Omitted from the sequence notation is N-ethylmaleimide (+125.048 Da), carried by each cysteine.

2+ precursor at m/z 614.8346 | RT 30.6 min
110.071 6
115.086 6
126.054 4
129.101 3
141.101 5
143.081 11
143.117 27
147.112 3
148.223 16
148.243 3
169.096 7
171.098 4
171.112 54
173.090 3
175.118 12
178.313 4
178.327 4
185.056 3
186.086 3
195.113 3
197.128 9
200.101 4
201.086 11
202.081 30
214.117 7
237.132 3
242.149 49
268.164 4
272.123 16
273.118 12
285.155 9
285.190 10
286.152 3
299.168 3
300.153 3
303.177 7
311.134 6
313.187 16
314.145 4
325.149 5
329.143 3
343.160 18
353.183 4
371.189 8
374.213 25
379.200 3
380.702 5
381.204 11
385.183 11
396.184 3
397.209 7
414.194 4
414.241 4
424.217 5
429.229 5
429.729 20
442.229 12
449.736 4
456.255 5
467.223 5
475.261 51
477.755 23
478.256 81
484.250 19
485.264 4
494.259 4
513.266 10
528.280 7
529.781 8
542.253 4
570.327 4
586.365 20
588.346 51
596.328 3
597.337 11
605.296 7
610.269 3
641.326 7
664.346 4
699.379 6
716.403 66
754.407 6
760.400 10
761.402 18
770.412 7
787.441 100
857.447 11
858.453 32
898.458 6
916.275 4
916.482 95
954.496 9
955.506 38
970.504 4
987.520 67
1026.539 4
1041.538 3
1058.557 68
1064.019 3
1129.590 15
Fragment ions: {"175.118": "y1 +R", "303.177": "y2 +Q", "374.213": "y3 +A", "475.261": "y4 +T", "588.346": "y5 +L", "716.403": "y6 +Q", "787.441": "y7 +A", "916.482": "y8 +E", "987.520": "y9 +A", "494.259": "y9^2", "1058.557": "y10 +A", "529.781": "y10^2", "1129.590": "y11 +A", "171.112": "b2 +VA", "242.149": "b3 +A", "313.187": "b4 +A", "442.229": "b5 +E", "513.266": "b6 +A", "641.326": "b7 +Q", "754.407": "b8 +L", "286.152": "y2-NH3", "699.379": "y6-NH3", "770.412": "y7-NH3", "449.736": "y8-H2O^2", "1041.538": "y10-NH3", "424.217": "b5-H2O", "143.117": "a2", "285.190": "a4", "115.086": "int(AA-CO)", "143.081": "int(AA)", "173.090": "int(TA)", "200.101": "int(AQ)", "201.086": "int(AE)", "214.117": "int(AAA)", "272.123": "int(AAE)", "311.134": "int(EAQ-H2O)", "329.143": "int(EAQ)", "343.160": "int(AAAE)"}
Suggested sequence: VAAAEAQLTAQR, probability 0.99
Modified residues: none
Calculated mass: 1227.6571 Da
Bonds covered: 11 of 11
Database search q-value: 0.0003
Measured neutral mass: 1227.655 Da

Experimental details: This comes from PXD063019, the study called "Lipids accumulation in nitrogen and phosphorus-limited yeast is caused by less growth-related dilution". Organisms in this study: Yarrowia lipolytica and Rhodotorula toruloides. Sample conditions: strain: IFO0880; material: cells; method: label-free data-dependent acquisition, Orbitrap Fusion Lumos. Protease used: trypsin. Fragmentation mode: HCD.